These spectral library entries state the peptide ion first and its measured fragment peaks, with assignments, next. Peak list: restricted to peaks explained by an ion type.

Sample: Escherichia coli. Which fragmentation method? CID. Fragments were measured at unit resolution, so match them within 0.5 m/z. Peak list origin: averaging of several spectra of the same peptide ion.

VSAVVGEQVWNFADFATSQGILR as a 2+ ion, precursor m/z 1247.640
458.40 = 14.83 [y4]
586.50 = 18.75 [y5]
673.40 = 53.08 [y6]
674.40 = 13.33 [y6 isotope]
752.30 = 12.92 [b8-H2O]
770.40 = 27.34 [b8]
774.20 = 87.60 [y7]
845.50 = 69.68 [y8]
846.50 = 24.48 [y8 isotope]
869.40 = 32.42 [b9]
992.60 = 63.53 [y9]
993.60 = 29.22 [y9 isotope]
1055.50 = 37.28 [b10]
1056.70 = 15.15 [b10 isotope]
1069.70 = 28.81 [y19++]
1107.60 = 64.45 [y10]
1108.50 = 26.54 [y10 isotope]
1178.60 = 59.03 [y11]
1179.50 = 25.63 [y11 isotope]
1298.50 = 10.38 [b12-H2O]
1316.40 = 36.72 [b12]
1317.60 = 11.65 [b12 isotope]
1325.70 = 52.20 [y12]
1326.70 = 19.27 [y12 isotope]
1387.60 = 28.20 [b13]
1421.70 = 14.29 [y13-H2O]
1439.60 = 75.00 [y13]
1440.70 = 44.07 [y13 isotope]
1485.60 = 11.08 [b14-NH3]
1502.60 = 32.91 [b14]
1503.70 = 25.83 [b14 isotope]
1625.80 = 100.00 [y14]
1626.80 = 48.90 [y14 isotope]
1632.70 = 19.23 [b15-NH3]
1649.70 = 40.94 [b15]
1650.70 = 21.35 [b15 isotope]
1703.70 = 17.71 [b16-NH3]
1720.70 = 44.92 [b16]
1721.60 = 32.91 [b16 isotope]
1724.90 = 23.93 [y15]
1725.90 = 14.45 [y15 isotope]
1803.80 = 12.99 [b17-H2O]
1804.70 = 10.28 [b17-H2O isotope]
1821.80 = 20.48 [b17]
1822.70 = 14.60 [b17 isotope]
1853.10 = 12.21 [y16]
1853.90 = 10.05 [y16 isotope]
1908.90 = 10.68 [b18]
1909.80 = 14.48 [b18 isotope]
P(correct): 99%

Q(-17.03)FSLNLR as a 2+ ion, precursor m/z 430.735
175.10 = 7.50 [y1]
231.10 = 7.67 [a2]
259.20 = 7.22 [b2]
288.30 = 34.08 [y2]
301.70 = 13.42 [y5++]
328.30 = 2.15 [b3-H2O]
346.20 = 18.23 [b3]
385.30 = 24.61 [y3-NH3]
386.30 = 3.61 [y3-NH3 isotope]
402.30 = 100.00 [y3]
403.30 = 13.98 [y3 isotope]
441.20 = 29.39 [b4-H2O]
459.20 = 39.87 [b4]
460.20 = 8.25 [b4 isotope]
498.30 = 7.92 [y4-NH3]
515.30 = 14.65 [y4]
516.30 = 2.87 [y4 isotope]
555.20 = 4.62 [b5-H2O]
573.20 = 35.11 [b5]
574.20 = 6.61 [b5 isotope]
585.30 = 10.29 [y5-NH3]
586.30 = 2.35 [y5-NH3 isotope]
602.40 = 16.87 [y5]
603.50 = 3.75 [y5 isotope]
668.30 = 2.40 [b6-H2O]
686.40 = 24.15 [b6]
687.40 = 5.43 [b6 isotope]
P(correct): 99%